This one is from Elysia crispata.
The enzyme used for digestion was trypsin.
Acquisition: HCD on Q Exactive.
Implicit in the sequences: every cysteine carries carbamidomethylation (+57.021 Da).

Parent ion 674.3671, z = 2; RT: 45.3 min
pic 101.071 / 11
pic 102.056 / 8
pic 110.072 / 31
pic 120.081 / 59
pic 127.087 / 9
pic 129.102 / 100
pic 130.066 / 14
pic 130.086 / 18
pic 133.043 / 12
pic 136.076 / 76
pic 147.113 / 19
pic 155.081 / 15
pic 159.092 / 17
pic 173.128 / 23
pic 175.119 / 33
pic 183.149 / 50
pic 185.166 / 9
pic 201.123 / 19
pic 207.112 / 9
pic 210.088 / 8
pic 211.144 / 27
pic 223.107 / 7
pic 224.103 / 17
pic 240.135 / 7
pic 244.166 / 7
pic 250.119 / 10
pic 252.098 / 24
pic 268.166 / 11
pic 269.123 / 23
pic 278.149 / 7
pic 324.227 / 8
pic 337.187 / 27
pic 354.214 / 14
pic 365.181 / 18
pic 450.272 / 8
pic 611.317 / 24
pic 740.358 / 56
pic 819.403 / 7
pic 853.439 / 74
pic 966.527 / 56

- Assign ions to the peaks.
  175.119	y1
611.317	y5
740.358	y6
853.439	y7
966.527	y8
269.123	b3
252.098	b3-NH3
365.181	b4-NH3
268.166	int(GPI)
324.227	int(PIL)
102.056	E immonium
136.076	Y immonium

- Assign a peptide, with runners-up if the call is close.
  1. NGPILLETATYR (99%)

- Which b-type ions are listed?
  b3.